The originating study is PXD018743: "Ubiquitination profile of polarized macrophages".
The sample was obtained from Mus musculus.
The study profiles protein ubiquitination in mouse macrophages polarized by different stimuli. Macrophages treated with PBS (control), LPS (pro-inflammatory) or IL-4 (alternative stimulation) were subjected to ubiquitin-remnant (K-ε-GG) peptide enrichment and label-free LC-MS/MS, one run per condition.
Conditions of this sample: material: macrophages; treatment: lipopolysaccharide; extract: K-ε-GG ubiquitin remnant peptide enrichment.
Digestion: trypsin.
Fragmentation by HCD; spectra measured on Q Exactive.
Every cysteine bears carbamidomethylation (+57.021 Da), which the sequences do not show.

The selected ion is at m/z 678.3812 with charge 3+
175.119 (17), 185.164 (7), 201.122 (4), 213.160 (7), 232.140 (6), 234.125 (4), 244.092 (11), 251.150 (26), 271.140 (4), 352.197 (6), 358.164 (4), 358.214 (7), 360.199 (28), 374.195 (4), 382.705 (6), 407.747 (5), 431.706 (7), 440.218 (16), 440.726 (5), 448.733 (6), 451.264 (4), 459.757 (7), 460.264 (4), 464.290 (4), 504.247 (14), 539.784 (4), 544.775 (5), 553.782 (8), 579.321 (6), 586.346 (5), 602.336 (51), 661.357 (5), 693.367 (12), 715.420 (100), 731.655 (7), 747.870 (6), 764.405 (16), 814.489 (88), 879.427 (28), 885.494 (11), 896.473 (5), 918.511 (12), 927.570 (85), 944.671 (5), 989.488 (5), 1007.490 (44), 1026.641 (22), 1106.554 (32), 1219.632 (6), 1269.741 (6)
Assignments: 175.119 -> y(1), 232.140 -> y(2), 360.199 -> y(3), 602.336 -> y(4), 715.420 -> y(5), 358.214 -> y(5)^2, 814.489 -> y(6), 407.747 -> y(6)^2, 927.570 -> y(7), 464.290 -> y(7)^2, 1026.641 -> y(8), 251.150 -> b(2), 352.197 -> b(3), 451.264 -> b(4), 579.321 -> b(5), 693.367 -> b(6), 764.405 -> b(7), 382.705 -> b(7)^2, 879.427 -> b(8), 440.218 -> b(8)^2, 1007.490 -> b(9), 504.247 -> b(9)^2, 1106.554 -> b(10), 553.782 -> b(10)^2, 1219.632 -> b(11), 374.195 -> b(7)-NH3^2, 431.706 -> b(8)-NH3^2, 989.488 -> b(9)-H2O, 544.775 -> b(10)-H2O^2, 185.164 -> VL-CO internal, 201.122 -> TV internal, 213.160 -> VL internal, 244.092 -> DQ internal
Putative IDs: {"LHTVQNADQVLVLK[+114.0429]QGR": "99%"}
Mods: a diglycine remnant of ubiquitin on K14 | Theoretical neutral mass: 2032.1178 Da | Intensity explained: 87% | Bonds covered: 15 of 16 | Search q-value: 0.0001 | Protein: Antigen peptide transporter 2 (Tap2, P36371) | Protein positions: 662-678 | Species: Mus musculus | Neutral mass: 2032.122 Da | Order not fixed by the main ion series: L1-H2